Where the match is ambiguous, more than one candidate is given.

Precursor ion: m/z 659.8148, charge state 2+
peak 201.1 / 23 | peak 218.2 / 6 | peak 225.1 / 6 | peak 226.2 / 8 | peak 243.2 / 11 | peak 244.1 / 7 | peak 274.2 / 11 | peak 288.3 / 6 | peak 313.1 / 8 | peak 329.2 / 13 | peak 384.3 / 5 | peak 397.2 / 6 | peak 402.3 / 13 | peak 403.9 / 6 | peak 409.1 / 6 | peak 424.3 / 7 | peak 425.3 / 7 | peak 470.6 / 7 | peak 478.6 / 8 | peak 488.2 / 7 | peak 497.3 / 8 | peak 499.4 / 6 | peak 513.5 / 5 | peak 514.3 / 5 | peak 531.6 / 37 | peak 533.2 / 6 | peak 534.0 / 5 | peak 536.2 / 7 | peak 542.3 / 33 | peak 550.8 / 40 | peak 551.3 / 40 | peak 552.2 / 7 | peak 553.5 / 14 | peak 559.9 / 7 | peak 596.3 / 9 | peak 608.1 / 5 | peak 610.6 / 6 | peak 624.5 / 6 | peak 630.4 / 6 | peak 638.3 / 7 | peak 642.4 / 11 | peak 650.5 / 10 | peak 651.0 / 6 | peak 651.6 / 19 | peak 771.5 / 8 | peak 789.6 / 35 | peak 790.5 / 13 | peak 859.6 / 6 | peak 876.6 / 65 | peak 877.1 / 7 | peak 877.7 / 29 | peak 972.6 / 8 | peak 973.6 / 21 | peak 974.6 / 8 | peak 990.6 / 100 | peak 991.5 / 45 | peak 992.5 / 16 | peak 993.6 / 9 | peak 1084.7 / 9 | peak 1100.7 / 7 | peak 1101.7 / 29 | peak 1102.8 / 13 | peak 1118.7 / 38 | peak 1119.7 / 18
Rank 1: SLQNSEEEQVR - 99%
Mods: none
Formula: C52H87N17O23
Precursor error: -0.8 ppm
Intensity explained: 55%
Observed mass: 1317.615 Da
Residues whose order the peaks leave open: S1-L2, V10-R11
Fragment ions:
274.2 y2
402.3 y3
531.6 y4
789.6 y6
876.6 y7
990.6 y8
1118.7 y9
559.9 y9²⁺
201.1 b2
329.2 b3
384.3 y3-H2O
859.6 y7-NH3
972.6 y8-H2O
973.6 y8-NH3
1100.7 y9-H2O
1101.7 y9-NH3
642.4 b6-NH3 or y5-H2O
651.0 prec-H2O²⁺
790.5 y6+i
974.6 y8-NH3+i
991.5 y8+i
1102.8 y9-NH3+i
1119.7 y9+i

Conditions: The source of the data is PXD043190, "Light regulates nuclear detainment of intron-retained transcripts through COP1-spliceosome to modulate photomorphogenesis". This one is from Arabidopsis thaliana. The sample: genotype: DCS4 overexpression (Flag tag); treatment: immunoprecipitation bait DCS4 (Flag tag). Enzymatic digestion was performed using trypsin. How were the spectra acquired? On Orbitrap Fusion, using HCD. Expect fragment mass errors of up to 0.5 m/z.